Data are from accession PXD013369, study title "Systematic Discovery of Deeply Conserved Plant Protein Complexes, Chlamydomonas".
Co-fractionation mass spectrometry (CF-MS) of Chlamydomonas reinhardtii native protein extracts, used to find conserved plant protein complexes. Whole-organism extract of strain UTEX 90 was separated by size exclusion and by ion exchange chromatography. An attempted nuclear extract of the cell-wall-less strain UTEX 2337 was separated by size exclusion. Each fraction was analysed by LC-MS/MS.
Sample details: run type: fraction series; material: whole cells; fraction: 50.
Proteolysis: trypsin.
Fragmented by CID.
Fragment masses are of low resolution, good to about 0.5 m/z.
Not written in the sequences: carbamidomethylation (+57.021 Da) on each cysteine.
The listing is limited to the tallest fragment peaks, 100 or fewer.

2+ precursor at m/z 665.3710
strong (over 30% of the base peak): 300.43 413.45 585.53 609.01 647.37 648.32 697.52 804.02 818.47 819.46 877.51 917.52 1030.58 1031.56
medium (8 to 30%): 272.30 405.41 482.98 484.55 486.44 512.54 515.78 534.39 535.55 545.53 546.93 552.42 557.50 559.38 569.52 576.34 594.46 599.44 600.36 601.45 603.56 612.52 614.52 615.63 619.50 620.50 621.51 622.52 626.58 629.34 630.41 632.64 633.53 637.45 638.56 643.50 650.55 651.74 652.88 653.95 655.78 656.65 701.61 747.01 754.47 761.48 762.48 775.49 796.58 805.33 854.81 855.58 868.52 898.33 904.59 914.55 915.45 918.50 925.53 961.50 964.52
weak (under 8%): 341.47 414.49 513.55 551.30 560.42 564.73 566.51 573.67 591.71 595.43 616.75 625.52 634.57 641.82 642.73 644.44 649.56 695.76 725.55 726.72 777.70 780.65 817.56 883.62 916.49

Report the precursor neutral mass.
Take the m/z, subtract 1.00728, multiply what remains by 2, and you get 1328.727 Da.

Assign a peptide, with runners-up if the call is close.
LWLVGQVEVMR (confidence 0.99)

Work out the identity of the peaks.
818.47 [y(7)] | 697.52 [b(6)] | 917.52 [y(8)] | 1030.58 [y(9)] | 300.43 [b(2)] | 413.45 [b(3)] | 609.01 [y(10)^2] | 819.46 [y(7) 13C] | 1031.56 [y(9) 13C] | 656.65 [precursor-H2O^2] | 534.39 [y(4)] | 918.50 [y(8) 13C] | 512.54 [b(4)] | 761.48 [y(6)] | 796.58 [b(7)] | 405.41 [y(3)] | 569.52 [b(5)] | 272.30 [a(2)] | 762.48 [y(6) 13C] | 925.53 [b(8)] | 535.55 [y(4) 13C] | 513.55 [b(4) 13C] | 414.49 [b(3) 13C] | 551.30 [b(5)-H2O]

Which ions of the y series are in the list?
y3, y4, y6, y7, y8, y9 and y10.

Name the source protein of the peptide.
Argininosuccinate lyase (ARG7, P22675), residues 130 to 140; it is shared, with other genes numbering 1.

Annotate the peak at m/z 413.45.
For m/z 413.45, the assignment is b(3): the first 3 residues (LWL), charge 1+.

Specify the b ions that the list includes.
b2, b3, b4, b5, b6, b7 and b8.